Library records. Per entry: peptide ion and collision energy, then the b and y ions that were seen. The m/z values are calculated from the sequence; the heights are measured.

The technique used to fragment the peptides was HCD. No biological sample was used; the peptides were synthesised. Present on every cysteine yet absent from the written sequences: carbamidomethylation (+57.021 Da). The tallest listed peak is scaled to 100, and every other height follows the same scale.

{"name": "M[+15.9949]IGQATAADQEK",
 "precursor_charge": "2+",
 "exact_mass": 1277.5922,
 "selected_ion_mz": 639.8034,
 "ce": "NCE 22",
 "ions": [[1018.480, 100.0, "y10"], [261.127, 81.3, "b2"], [833.400, 53.5, "y8"], [762.363, 49.0, "y7"], [446.207, 32.4, "b4"], [517.244, 31.7, "b5"], [661.315, 31.0, "y6"], [590.278, 25.0, "y5"], [318.148, 20.7, "b3"], [961.458, 18.0, "y9"], [519.241, 16.6, "y4"], [618.292, 10.7, "b6"], [404.214, 8.6, "y3"], [689.329, 7.3, "b7"], [760.366, 6.4, "b8"], [147.113, 5.0, "y1"], [875.393, 4.9, "b9"], [276.155, 4.8, "y2"], [1132.494, 4.6, "b11"], [1131.564, 3.9, "y11"], [509.744, 3.8, "y10(2+)"], [1003.451, 2.2, "b10"], [566.286, 2.0, "y11(2+)"], [481.233, 1.1, "y9(2+)"]]}

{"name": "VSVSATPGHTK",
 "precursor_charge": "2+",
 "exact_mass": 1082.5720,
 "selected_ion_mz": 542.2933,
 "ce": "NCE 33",
 "ions": [[798.410, 100.0, "y8"], [539.294, 62.5, "y5"], [187.108, 43.6, "b2"], [711.378, 30.6, "y7"], [640.341, 28.0, "y6"], [897.479, 26.8, "y9"], [984.511, 14.7, "y10"], [449.243, 7.5, "y9(2+)"], [147.113, 7.0, "y1"], [399.709, 6.9, "y8(2+)"], [385.219, 6.2, "y3"], [492.759, 6.0, "y10(2+)"], [373.208, 4.1, "b4"], [248.160, 3.6, "y2"], [286.176, 3.2, "b3"]]}

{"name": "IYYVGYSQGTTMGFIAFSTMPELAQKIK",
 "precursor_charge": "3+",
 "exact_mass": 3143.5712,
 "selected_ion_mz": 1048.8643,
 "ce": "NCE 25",
 "ions": [[277.155, 100.0, "b2"], [440.218, 87.0, "b3"], [926.567, 60.5, "y8"], [1193.611, 37.3, "y22(2+)"], [1303.653, 35.5, "y24(2+)"], [1245.687, 29.6, "y11"], [1463.793, 22.7, "y13"], [1392.755, 19.7, "y12"], [1353.188, 18.6, "y25(2+)"], [1086.066, 18.0, "y20(2+)"], [539.286, 17.7, "b4"], [759.371, 11.4, "b6"], [732.400, 9.7, "y13(2+)"], [587.388, 9.5, "y5"], [696.881, 9.4, "y12(2+)"], [516.350, 8.7, "y4"], [596.308, 8.6, "b5"], [1275.143, 8.5, "y23(2+)"], [1150.095, 8.4, "y21(2+)"], [1780.967, 8.2, "y16"], [1576.877, 7.7, "y14"], [956.507, 7.0, "y17(2+)"], [1364.619, 6.0, "b12"], [147.113, 5.7, "y1"], [974.462, 5.5, "b8"], [623.347, 4.3, "y11(2+)"]]}

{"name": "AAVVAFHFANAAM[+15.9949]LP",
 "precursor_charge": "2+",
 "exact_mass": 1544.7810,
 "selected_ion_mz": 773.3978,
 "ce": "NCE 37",
 "ions": [[116.071, 100.0, "y1"], [242.150, 57.1, "b3"], [1099.568, 56.6, "b11"], [1028.531, 52.3, "b10"], [1170.605, 45.3, "b12"], [229.155, 39.1, "y2"], [914.488, 38.3, "b9"], [514.769, 36.9, "b10(2+)"], [696.383, 35.4, "b7"], [843.451, 31.2, "b8"], [550.288, 30.6, "b11(2+)"], [341.218, 21.4, "b4"], [412.255, 21.0, "b5"], [143.081, 19.6, "b2"], [559.324, 12.3, "b6"], [1317.641, 11.1, "b13"], [457.748, 3.5, "b9(2+)"], [376.190, 2.2, "y3"]]}

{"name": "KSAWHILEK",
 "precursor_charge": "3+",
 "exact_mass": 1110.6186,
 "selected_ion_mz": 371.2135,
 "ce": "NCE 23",
 "ions": [[492.269, 100.0, "y8(2+)"], [502.324, 31.3, "y4"], [389.239, 26.0, "y3"], [147.113, 19.3, "y1"], [413.235, 18.2, "y6(2+)"], [639.382, 15.0, "y5"], [610.310, 14.9, "b5"], [448.753, 14.4, "y7(2+)"], [483.264, 12.6, "b8(2+)"], [305.658, 12.3, "b5(2+)"], [276.155, 10.3, "y2"], [825.462, 8.5, "y6"], [320.195, 7.4, "y5(2+)"], [362.200, 7.1, "b6(2+)"], [418.742, 4.8, "b7(2+)"], [251.665, 3.1, "y4(2+)"], [723.394, 2.9, "b6"], [473.251, 1.1, "b4"], [287.171, 0.5, "b3"], [216.134, 0.4, "b2"]]}

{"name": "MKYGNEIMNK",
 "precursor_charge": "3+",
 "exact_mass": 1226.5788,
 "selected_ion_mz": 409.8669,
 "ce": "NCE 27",
 "ions": [[392.196, 100.0, "y3"], [261.156, 42.4, "y2"], [548.776, 36.2, "y9(2+)"], [505.280, 34.9, "y4"], [147.113, 31.9, "y1"], [723.313, 18.3, "b6"], [634.323, 9.8, "y5"], [805.387, 7.8, "y7"], [480.228, 7.0, "b4"], [968.451, 6.5, "y8"], [260.143, 5.4, "b2"], [362.160, 4.4, "b6(2+)"], [594.270, 4.4, "b5"], [836.397, 3.6, "b7"], [253.144, 3.5, "y4(2+)"], [196.602, 2.5, "y3(2+)"], [484.729, 2.4, "y8(2+)"], [748.366, 1.9, "y6"]]}

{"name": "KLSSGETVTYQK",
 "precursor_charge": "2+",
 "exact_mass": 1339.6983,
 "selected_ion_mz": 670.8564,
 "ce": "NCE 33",
 "ions": [[1099.527, 100.0, "y10"], [147.113, 79.6, "y1"], [1212.611, 53.0, "y11"], [539.282, 47.5, "y4"], [903.478, 45.0, "b9"], [275.171, 35.8, "y2"], [1066.542, 34.8, "b10"], [438.235, 34.1, "y3"], [1012.495, 32.0, "y9"], [1194.600, 28.3, "b11"], [802.430, 27.4, "b8"], [925.463, 24.5, "y8"], [242.186, 22.8, "b2"], [739.398, 19.7, "y6"], [606.809, 18.3, "y11(2+)"], [868.441, 14.0, "y7"], [452.243, 10.1, "b9(2+)"], [703.362, 9.6, "b7"], [416.250, 8.0, "b4"], [329.218, 6.5, "b3"]]}

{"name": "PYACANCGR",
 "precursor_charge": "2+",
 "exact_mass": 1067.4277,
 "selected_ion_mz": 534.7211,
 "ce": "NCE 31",
 "ions": [[808.319, 100.0, "y7"], [971.382, 47.0, "y8"], [737.282, 33.6, "y6"], [261.123, 31.5, "b2"], [577.251, 12.9, "y5"], [332.160, 12.3, "b3"], [506.214, 9.3, "y4"], [175.119, 3.4, "y1"], [369.145, 2.8, "y6(2+)"], [492.191, 2.1, "b4"]]}

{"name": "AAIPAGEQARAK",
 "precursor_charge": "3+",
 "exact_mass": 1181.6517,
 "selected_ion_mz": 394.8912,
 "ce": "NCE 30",
 "ions": [[464.254, 100.0, "y9(2+)"], [759.411, 46.9, "y7"], [830.448, 43.4, "y8"], [415.728, 19.2, "y8(2+)"], [573.347, 12.3, "y5"], [143.081, 10.7, "b2"], [380.209, 10.1, "y7(2+)"], [445.288, 5.6, "y4"], [520.796, 5.0, "y10(2+)"], [927.501, 3.6, "y9"], [256.166, 3.5, "b3"], [556.315, 2.5, "y11(2+)"], [374.251, 2.2, "y3"], [147.113, 1.5, "y1"], [287.177, 0.8, "y5(2+)"], [351.698, 0.7, "y6(2+)"], [218.150, 0.7, "y2"]]}

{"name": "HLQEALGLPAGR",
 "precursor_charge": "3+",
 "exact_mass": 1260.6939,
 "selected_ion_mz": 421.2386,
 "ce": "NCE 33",
 "ions": [[400.230, 100.0, "y4"], [200.619, 31.6, "y4(2+)"], [579.289, 31.4, "b5"], [570.336, 29.0, "y6"], [303.178, 22.4, "y3"], [508.251, 22.0, "b4"], [749.394, 21.0, "b7"], [175.119, 18.0, "y1"], [251.150, 12.5, "b2"], [342.214, 6.9, "y7(2+)"], [379.209, 6.2, "b3"], [232.140, 5.8, "y2"], [290.148, 4.1, "b5(2+)"], [683.420, 4.0, "y7"], [513.314, 3.7, "y5"], [692.373, 2.3, "b6"], [257.161, 1.4, "y5(2+)"], [254.629, 1.3, "b4(2+)"]]}

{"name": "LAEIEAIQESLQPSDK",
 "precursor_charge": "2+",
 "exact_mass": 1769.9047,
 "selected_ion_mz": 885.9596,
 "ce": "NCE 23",
 "ions": [[446.225, 100.0, "y4"], [1031.500, 32.7, "y9"], [314.171, 23.5, "b3"], [627.335, 22.7, "b6"], [1144.584, 20.6, "y10"], [740.419, 19.6, "b7"], [774.399, 19.5, "y7"], [1215.622, 15.9, "y11"], [903.442, 15.4, "y8"], [1197.636, 14.6, "b11"], [574.283, 12.9, "y5"], [1325.695, 12.3, "b12"], [147.113, 11.6, "y1"], [687.367, 10.7, "y6"]]}

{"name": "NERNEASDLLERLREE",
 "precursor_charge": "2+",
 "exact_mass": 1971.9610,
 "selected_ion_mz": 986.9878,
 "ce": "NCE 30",
 "ions": [[916.375, 100.0, "b8"], [848.940, 43.3, "b14(2+)"], [400.194, 36.7, "b3"], [913.461, 34.1, "b15(2+)"], [643.279, 30.0, "b5"], [702.389, 26.5, "y5"], [244.093, 25.4, "b2"], [546.288, 17.9, "y4"], [514.237, 15.2, "b4"], [529.304, 13.9, "y8(2+)"], [433.204, 13.7, "y3"], [148.060, 10.3, "y1"]]}

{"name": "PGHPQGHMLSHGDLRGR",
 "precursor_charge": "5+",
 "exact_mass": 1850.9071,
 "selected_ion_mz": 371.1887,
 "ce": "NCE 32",
 "ions": [[251.166, 100.0, "y4(2+)"], [449.236, 35.3, "y8(2+)"], [356.170, 22.3, "b7(2+)"], [405.720, 19.3, "y7(2+)"], [505.778, 17.4, "y9(2+)"], [175.119, 16.0, "y1"], [571.298, 12.5, "y10(2+)"], [292.140, 12.4, "b3"], [130.085, 11.1, "y3(3+)"], [232.140, 10.7, "y2"], [337.191, 9.1, "y6(2+)"], [501.326, 6.0, "y4"], [668.339, 5.5, "y12(2+)"], [155.081, 5.3, "b2"], [711.332, 5.2, "b7"], [445.895, 4.4, "y12(3+)"], [421.690, 3.6, "b8(2+)"]]}